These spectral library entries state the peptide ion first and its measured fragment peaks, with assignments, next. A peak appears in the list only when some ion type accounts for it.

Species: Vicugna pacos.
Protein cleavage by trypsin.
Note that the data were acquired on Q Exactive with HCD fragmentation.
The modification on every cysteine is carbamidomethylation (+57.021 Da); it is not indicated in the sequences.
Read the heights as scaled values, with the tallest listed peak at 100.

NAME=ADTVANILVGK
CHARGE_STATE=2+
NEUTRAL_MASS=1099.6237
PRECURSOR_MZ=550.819
m/z,intensité,attribution
84.081,52,Imm-K-NH3
86.097,88,Imm-L/I
88.039,13,Imm-D
129.102,62,y1-H2O
130.086,18,y1-NH3
147.112,28,y1
159.076,43,a2
169.060,8,b2-H2O
186.123,23,y2-H2O
187.071,60,b2
187.105,8,y2-NH3
204.134,100,y2
270.108,68,b3-H2O
285.155,18,internal VAN
288.118,36,b3
299.170,83,internal ANI
303.202,62,y3
341.218,17,internal NIL
369.175,9,b4-H2O
398.239,17,internal VANI
412.255,30,internal ANIL
416.285,30,y4
529.368,7,y5
643.413,11,y6
714.449,37,y7
Posterior probability: 0.99

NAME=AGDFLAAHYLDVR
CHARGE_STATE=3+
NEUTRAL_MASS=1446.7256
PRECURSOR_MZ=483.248
m/z,intensité,attribution
101.071,16,a2
110.071,43,Imm-H
112.087,2,Imm-R-NH3
120.080,72,Imm-F
129.065,22,b2
136.075,8,Imm-Y
157.133,4,internal LA-CO
158.092,7,y1-NH3
173.055,2,internal GD
175.118,27,y1
181.108,5,internal AH-CO
185.128,5,internal LA
209.102,12,internal AH
233.164,9,internal FL-CO
235.106,20,internal DF-CO
244.092,13,b3
257.159,7,y2-NH3
261.158,5,internal FL
263.101,9,internal DF
273.133,6,internal HY-CO
274.186,100,y2
280.139,10,internal AAH
301.128,8,internal HY
320.122,6,internal GDF
332.195,2,internal FLA
376.185,3,internal DFL
389.214,3,y3
392.180,3,internal YLD
401.712,5,y6 2+
443.201,3,internal AAHY
502.296,4,y4
529.234,7,internal HYLD
665.358,14,y5
802.417,7,y6
873.453,6,y7
944.489,8,y8
Posterior probability: 0.99

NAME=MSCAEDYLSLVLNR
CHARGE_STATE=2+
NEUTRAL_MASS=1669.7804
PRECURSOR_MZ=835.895
m/z,intensité,attribution
133.043,42,Imm-C(cam)
136.075,47,Imm-Y
158.092,26,y1-NH3
175.119,100,y1
191.084,13,a2
201.087,13,internal AE
201.124,22,internal LS
204.079,26,internal CA-CO
213.160,9,internal LV
232.075,23,internal CA
245.078,9,internal ED
248.070,11,internal SC
272.135,30,y2-NH3
289.161,32,y2
300.192,10,internal SLV
361.102,35,b3-H2O
385.217,8,y3-NH3
402.244,36,y3
501.315,48,y4
614.395,14,y5
701.433,81,y6
814.512,51,y7
977.578,58,y8
1092.593,44,y9
1093.592,49,y9 13C
1221.642,32,y10
1222.648,35,y10 13C
1292.682,27,y11
1293.685,33,y11 13C
Posterior probability: 0.99

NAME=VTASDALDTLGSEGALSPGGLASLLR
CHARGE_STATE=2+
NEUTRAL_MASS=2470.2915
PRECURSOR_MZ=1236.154
m/z,intensité,attribution
173.092,7,internal TA
173.128,5,a2
175.119,23,y1
183.113,11,b2-H2O
201.123,12,b2
212.103,6,internal PGG
254.150,13,b3-H2O
256.092,10,internal ASD-H2O
272.159,6,b3
274.103,28,internal ASD
288.202,8,y2
300.156,11,internal DAL
325.187,9,internal PGGL
341.183,6,b4-H2O
345.140,12,internal ASDA
375.151,9,internal TASD
387.187,11,internal SDAL
396.224,10,internal PGGLA
401.286,6,y3
456.209,10,b5-H2O
474.218,7,b5
483.259,7,internal PGGLAS
488.317,13,y4
527.245,14,b6-H2O
545.256,10,b6
559.357,12,y5
640.331,6,b7-H2O
658.341,6,b7
729.465,6,y7
786.487,6,y8
866.511,11,y9-NH3
883.535,100,y9
970.568,55,y10
1083.651,28,y11
1154.689,11,y12
1211.710,53,y13
1340.754,18,y14
1427.785,23,y15
1466.793,8,y16-H2O
1484.805,87,y16
1597.891,24,y17
1698.940,22,y18
1813.964,19,y19
1927.058,7,y20
Posterior probability: 0.99